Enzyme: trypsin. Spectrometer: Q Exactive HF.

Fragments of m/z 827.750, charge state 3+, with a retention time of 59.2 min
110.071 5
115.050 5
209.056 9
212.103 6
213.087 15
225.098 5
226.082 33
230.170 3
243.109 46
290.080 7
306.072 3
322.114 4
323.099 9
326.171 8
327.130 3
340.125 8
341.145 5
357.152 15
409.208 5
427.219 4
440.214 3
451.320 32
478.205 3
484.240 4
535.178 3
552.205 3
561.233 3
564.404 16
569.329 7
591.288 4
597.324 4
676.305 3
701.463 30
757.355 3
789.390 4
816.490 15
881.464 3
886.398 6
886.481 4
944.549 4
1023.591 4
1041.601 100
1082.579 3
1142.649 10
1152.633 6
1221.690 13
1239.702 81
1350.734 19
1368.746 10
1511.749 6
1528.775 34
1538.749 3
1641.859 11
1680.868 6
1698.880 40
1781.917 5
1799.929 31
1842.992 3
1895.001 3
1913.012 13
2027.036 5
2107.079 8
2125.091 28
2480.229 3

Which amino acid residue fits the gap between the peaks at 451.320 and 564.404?
The gap equals 113.084 and corresponds to leucine or isoleucine (L/I), which has a residue mass of 113.084.

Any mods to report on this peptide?
Yes; carbamidomethylation on C10 and a TMTpro tag on K19.

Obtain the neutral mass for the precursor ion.
Taking the proton mass 1.00728 off the m/z and then multiplying by 3 gives 2480.228 Da.

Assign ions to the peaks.
m/z 451.320: y1+ +K[TMTpro]
m/z 564.404: y2+ +I
m/z 701.463: y3+ +H
m/z 816.490: y4+ +D
m/z 944.549: y5+ +Q
m/z 1041.601: y6+ +P
m/z 1142.649: y7+ +T
m/z 1239.702: y8+ +P
m/z 1368.746: y9+ +E
m/z 1528.775: y10+ +C[Carbamidomethyl]
m/z 1641.859: y11+ +L
m/z 1698.880: y12+ +G
m/z 1799.929: y13+ +T
m/z 1913.012: y14+ +L
m/z 2125.091: y16+ +PD
m/z 243.109: b2+ +NQ
m/z 357.152: b3+ +N
m/z 1023.591: y6-H2O+
m/z 1221.690: y8-H2O+
m/z 1350.734: y9-H2O+
m/z 1511.749: y10-NH3+
m/z 1680.868: y12-H2O+
m/z 1781.917: y13-H2O+
m/z 1895.001: y14-H2O+
m/z 2107.079: y16-H2O+
m/z 225.098: b2-H2O+
m/z 226.082: b2-NH3+
m/z 340.125: b3-NH3+
m/z 552.205: b5-NH3+
m/z 212.103: internal-NP
m/z 213.087: internal-PD
m/z 290.080: internal-C[Carbamidomethyl]E
m/z 326.171: internal-PDL
m/z 327.130: internal-NPD
m/z 341.145: internal-PQD
m/z 427.219: internal-PDLT
m/z 440.214: internal-NPDL
m/z 478.205: internal-PQDH
m/z 484.240: internal-PDLTG
m/z 591.288: internal-PQDHI
m/z 597.324: internal-PDLTGL
m/z 676.305: internal-PTPQDH
m/z 110.071: imm. H

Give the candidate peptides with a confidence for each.
NQNPDLTGLC[Carbamidomethyl]EPTPQDHIK[TMTpro] (prob. 0.99)

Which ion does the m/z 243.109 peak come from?
m/z 243.109 is b2+: the first 2 residues (NQ), charge 1+.

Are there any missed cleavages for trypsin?
None were missed.

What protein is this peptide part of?
E3 ubiquitin-protein ligase CBL (Cbl, A0A8I6G3R2), residues 343 to 361 (shared; other genes: 1).